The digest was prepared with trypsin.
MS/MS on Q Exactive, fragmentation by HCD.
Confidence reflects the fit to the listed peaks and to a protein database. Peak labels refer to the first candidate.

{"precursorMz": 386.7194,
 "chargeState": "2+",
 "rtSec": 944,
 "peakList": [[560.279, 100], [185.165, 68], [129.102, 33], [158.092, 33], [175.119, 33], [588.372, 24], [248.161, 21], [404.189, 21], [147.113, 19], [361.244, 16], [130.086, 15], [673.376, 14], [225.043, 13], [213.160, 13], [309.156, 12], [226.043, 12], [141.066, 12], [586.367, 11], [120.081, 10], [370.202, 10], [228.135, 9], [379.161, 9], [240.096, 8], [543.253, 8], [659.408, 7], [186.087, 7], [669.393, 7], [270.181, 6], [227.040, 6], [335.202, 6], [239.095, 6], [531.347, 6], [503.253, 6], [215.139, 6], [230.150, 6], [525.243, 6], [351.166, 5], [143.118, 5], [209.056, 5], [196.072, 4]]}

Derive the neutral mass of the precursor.
A neutral mass of 771.424 Da follows from (m/z − 1.00728) × 2.

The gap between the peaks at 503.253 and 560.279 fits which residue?
The peaks are 57.026 apart, matching glycine (G) with residue mass 57.021.

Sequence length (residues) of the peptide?
Its length is 8 residues.

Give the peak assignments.
ion	m/z
y6	560.279
a2	185.165
y1-NH3	158.092
y1	175.119
y4	404.189
b2	213.160
y6-NH3	543.253
b3	270.181
y5	503.253

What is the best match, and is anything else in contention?
1. VIGVGGDR: 98%

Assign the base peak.
The peak at m/z 560.279 belongs to y6, i.e. the last 6 residues (GVGGDR), charge 1+.

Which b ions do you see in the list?
b2 and b3.